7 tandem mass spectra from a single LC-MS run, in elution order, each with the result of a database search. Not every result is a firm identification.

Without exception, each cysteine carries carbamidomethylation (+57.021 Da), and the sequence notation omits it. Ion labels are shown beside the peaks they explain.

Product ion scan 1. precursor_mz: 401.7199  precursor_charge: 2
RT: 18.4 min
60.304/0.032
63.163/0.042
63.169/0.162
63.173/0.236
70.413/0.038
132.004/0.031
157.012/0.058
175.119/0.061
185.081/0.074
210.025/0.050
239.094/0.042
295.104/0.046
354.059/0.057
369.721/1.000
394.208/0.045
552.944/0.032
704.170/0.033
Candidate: no confident match
Measured neutral mass: 801.425 Da

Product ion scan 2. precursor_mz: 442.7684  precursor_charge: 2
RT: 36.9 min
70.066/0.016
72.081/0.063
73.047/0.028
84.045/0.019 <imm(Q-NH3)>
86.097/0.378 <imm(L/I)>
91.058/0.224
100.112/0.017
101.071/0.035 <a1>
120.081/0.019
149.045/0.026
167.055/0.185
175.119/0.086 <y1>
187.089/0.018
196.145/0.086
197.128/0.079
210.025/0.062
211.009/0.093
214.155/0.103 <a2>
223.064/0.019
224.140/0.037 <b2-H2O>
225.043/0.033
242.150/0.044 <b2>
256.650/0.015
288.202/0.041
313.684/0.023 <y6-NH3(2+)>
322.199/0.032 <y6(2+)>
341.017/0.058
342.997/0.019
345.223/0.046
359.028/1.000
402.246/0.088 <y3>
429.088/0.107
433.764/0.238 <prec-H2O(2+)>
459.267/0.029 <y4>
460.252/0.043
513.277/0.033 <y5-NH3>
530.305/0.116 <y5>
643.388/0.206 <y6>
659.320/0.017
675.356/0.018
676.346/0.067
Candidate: QLIAGLNR (confidence 0.50) / QLIQQVR (confidence 0.35) / something unlisted (confidence 0.15)
More than one peptide fits the precursor and some of the fragments.
Measured neutral mass: 883.522 Da

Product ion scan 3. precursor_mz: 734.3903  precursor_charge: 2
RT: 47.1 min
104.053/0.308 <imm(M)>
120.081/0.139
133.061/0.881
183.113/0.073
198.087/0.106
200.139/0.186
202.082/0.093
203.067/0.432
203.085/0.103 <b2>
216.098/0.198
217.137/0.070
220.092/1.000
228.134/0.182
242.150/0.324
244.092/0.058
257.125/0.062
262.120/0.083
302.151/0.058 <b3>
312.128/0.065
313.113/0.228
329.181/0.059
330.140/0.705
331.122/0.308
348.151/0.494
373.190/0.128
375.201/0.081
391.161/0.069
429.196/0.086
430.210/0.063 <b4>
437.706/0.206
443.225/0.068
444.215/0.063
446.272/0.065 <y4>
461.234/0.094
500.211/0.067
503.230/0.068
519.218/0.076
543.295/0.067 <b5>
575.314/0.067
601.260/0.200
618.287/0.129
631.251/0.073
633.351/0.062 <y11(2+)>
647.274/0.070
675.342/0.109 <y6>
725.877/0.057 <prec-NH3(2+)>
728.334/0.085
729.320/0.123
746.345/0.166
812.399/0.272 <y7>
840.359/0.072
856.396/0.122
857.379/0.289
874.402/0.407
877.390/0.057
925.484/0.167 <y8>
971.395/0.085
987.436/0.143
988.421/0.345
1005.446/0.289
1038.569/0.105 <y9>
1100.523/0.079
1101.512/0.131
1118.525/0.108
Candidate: MAVQLLHNDALSR (confidence 0.90)
Calculated mass: 1466.7664 Da
Measured neutral mass: 1466.766 Da

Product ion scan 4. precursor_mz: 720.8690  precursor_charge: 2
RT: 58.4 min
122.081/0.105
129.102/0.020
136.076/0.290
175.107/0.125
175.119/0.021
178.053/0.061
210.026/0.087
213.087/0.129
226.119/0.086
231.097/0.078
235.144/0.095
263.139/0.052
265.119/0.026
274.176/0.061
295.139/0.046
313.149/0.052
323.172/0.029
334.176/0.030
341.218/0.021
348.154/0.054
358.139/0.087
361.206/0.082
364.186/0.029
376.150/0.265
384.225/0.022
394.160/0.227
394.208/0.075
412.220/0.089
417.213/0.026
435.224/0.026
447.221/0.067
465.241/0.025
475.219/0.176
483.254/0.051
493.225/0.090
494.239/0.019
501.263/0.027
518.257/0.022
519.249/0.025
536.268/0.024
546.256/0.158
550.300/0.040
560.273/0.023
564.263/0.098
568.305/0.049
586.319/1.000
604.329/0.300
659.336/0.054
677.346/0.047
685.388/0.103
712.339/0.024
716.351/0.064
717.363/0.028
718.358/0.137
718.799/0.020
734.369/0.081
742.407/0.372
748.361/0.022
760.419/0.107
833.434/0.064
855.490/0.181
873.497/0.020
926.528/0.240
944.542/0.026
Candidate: no peptide assigned
Measured neutral mass: 1439.723 Da

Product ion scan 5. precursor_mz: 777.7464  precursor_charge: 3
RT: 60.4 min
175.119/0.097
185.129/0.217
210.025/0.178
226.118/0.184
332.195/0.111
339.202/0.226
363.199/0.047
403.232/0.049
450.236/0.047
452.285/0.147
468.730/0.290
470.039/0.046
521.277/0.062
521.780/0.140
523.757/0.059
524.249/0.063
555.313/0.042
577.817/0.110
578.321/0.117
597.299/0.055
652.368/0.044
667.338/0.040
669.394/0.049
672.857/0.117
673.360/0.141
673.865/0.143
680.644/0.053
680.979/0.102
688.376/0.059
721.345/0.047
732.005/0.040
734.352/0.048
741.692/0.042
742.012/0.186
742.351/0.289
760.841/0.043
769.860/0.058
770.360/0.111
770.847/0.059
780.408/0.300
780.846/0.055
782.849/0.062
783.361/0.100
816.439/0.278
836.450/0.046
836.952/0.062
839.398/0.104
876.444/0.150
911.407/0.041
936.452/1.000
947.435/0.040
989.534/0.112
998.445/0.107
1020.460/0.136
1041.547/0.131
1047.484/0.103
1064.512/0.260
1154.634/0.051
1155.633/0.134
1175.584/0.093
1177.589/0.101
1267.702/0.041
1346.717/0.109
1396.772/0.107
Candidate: not identified
Measured neutral mass: 2330.217 Da

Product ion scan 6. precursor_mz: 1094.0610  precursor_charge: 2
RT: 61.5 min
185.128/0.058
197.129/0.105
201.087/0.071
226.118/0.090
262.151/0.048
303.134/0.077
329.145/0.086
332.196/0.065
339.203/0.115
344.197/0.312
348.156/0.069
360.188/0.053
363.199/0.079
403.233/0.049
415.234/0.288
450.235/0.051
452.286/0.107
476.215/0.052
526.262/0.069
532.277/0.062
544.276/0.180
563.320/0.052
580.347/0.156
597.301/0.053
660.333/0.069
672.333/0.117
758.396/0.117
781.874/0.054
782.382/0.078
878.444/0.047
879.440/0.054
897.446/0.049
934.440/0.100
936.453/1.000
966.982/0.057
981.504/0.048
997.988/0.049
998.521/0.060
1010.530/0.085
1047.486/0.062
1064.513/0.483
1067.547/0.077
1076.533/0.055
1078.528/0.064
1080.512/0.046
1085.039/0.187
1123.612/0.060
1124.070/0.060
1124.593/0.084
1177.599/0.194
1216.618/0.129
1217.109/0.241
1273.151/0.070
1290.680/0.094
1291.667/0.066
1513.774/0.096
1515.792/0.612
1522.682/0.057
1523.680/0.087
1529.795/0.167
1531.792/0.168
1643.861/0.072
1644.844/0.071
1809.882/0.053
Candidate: not identified
Measured neutral mass: 2186.107 Da

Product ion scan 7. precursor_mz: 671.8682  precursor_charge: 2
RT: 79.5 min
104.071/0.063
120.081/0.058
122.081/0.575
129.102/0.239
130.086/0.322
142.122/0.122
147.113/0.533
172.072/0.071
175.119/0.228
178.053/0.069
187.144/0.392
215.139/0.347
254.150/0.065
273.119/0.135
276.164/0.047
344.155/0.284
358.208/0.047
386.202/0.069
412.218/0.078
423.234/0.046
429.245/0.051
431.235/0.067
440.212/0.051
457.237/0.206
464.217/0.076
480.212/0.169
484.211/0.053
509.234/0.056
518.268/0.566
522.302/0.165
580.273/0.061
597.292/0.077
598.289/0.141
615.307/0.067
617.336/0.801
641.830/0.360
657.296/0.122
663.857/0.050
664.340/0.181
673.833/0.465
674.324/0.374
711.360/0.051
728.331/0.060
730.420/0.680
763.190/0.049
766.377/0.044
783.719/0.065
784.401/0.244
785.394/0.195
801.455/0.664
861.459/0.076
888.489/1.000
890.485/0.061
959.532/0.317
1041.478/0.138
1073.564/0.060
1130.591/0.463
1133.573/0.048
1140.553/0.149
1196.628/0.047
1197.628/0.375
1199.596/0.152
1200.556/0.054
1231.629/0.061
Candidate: no peptide assigned
Measured neutral mass: 1341.722 Da
Some peaks fit a peptide that may have been co-isolated: ITGNASAIVSNAAR, 2+, precursor 672.87. Ions: 175.12 y1, 215.14 b2, 386.20 b4, 431.24 y4, 457.24 b5, 518.27 y5, 615.31 b7, 617.34 y6, 730.42 y7, 801.46 y8, 888.49 y9, 959.53 y10, 1073.56 y11, 1130.59 y12

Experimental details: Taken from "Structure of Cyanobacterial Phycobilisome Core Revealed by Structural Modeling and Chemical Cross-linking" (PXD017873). Taxonomy: Synechocystis sp. PCC 6803 substr. GT-S. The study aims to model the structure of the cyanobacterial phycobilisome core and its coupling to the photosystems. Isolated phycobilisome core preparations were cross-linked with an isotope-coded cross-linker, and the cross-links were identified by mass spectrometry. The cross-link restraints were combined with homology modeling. Recorded for this sample: treatment: BS3 chemical cross-linking. The proteins underwent trypsin digestion. The measurements were made on Q Exactive HF.